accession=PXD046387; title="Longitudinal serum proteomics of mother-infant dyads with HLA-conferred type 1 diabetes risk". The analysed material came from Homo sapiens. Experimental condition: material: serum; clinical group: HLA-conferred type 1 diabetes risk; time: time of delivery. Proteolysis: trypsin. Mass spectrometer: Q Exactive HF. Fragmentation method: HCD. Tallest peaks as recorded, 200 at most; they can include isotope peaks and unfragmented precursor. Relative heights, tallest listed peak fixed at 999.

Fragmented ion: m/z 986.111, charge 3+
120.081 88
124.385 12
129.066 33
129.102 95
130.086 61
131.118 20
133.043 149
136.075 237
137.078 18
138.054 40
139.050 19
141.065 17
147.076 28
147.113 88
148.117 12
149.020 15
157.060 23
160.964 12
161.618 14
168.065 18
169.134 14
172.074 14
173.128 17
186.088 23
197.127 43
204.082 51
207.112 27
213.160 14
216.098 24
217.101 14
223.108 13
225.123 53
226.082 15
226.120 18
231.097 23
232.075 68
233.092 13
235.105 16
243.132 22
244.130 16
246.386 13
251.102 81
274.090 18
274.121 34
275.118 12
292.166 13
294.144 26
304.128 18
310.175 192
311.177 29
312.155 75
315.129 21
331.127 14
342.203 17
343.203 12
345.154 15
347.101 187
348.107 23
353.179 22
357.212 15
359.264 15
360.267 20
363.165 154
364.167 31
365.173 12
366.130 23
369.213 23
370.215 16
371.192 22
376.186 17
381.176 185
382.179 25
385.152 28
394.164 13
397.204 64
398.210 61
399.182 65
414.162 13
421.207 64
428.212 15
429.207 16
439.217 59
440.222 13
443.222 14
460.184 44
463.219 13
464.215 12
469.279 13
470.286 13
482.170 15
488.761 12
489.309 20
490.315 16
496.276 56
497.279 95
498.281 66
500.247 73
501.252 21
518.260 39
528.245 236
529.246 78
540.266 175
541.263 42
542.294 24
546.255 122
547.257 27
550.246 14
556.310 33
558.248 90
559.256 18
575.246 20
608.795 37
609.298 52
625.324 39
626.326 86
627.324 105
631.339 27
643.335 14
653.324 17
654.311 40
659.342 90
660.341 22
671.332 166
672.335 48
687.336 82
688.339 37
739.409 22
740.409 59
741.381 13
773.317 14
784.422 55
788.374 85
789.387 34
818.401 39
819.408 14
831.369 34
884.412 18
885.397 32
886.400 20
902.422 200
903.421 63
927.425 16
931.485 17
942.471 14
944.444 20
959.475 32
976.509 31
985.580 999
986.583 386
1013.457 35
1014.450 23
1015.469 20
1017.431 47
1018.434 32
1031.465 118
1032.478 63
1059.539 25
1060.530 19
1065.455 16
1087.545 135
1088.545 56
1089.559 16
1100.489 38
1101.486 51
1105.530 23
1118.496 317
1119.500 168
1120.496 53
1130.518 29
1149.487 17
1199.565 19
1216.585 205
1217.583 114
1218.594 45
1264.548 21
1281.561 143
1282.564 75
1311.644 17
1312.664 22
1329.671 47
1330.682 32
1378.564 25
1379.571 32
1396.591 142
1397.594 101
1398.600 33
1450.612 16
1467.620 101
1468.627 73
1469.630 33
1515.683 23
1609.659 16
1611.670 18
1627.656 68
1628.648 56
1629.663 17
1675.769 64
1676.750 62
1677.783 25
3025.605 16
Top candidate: [Glu->pyro-Glu]-ELSSFIDKGQELC[Carbamidomethyl]ADYSENTFTEYK
Conf.: 0.70
Neutral mass: 2955.311 Da
Fragment matches:
y9 1118.496
imm. Y 136.075
b5-H2O 528.245
b11 1216.585
y7 902.422
y2 310.175
internal-C[Carbamidomethyl]AD 347.101
b4-H2O 381.176
y4 540.266
y9 M+1 1119.500
internal-NTF 363.165
imm. C(cam) 133.043
y10 1281.561
y11 1396.591
b10 1087.545
b5 546.255
y8 1031.465
b11 M+1 1217.583
y12 1467.620
y11 M+1 1397.594
y1-H2O 129.102
b6 659.342
imm. F 120.081
y1 147.113
y6 788.374
y5 687.336
internal-YS 251.102
b5-H2O M+1 529.246
b3 312.155
y10 M+1 1282.564
y12 M+1 1468.627
internal-C[Carbamidomethyl]A 232.075
y13 1627.656
b4 399.182
b15 1675.769
y3-H2O 421.207
y7 M+1 903.421
y1-NH3 130.086
y3 439.217
y13 M+1 1628.648
b10 M+1 1088.545
b2 225.123
y9 M+2 1120.496
b11^2 M+1 609.298
y9-H2O M+1 1101.486
b12 1329.671
b11 M+2 1218.594
internal-LC[Carbamidomethyl]AD 460.184
a2 197.127
a5 518.260
y9-H2O 1100.489
y5 M+1 688.339
b11^2 608.795
y8-H2O 1013.457
internal-LC[Carbamidomethyl] 274.121
y11 M+2 1398.600
y12 M+2 1469.630
y7-NH3 885.397
b9 959.475
b12 M+1 1330.682
y11-NH3 1379.571
internal-NTF M+1 364.167
y2 M+1 311.177
y2-NH3^2 147.076
b2-H2O 207.112
b5 M+1 547.257
b3-H2O 294.144
b4-H2O M+1 382.179
a10 1059.539
y11-H2O 1378.564
internal-NT 216.098
internal-TE 231.097
internal-DYS 366.130
internal-C[Carbamidomethyl]AD M+1 348.107
internal-GQ 186.088
b6 M+1 660.341
a4 371.192
internal-EL 243.132
internal-GQE 315.129
y10-NH3 1264.548
y7-NH3 M+1 886.400
b11-NH3 1199.565
y7-H2O 884.412
imm. Y M+1 137.078
internal-FID 376.186
y13 M+2 1629.663
b12-H2O 1311.644
y19^2 1149.487
a9 931.485
internal-DK 244.130
internal-SF 235.105
y13-H2O 1609.659
y12-NH3 1450.612
internal-DKGQ 429.207
internal-NTF-H2O 345.154
internal-IDK 357.212
internal-GQEL 428.212
internal-SEN 331.127
b8-NH3^2 443.222
internal-YS-CO 223.108
internal-YS-H2O 233.092
y3 M+1 440.222
internal-SFID 463.219
y2-H2O 292.166
internal-NTFT 464.215
y1 M+1 148.117
internal-NTF M+2 365.173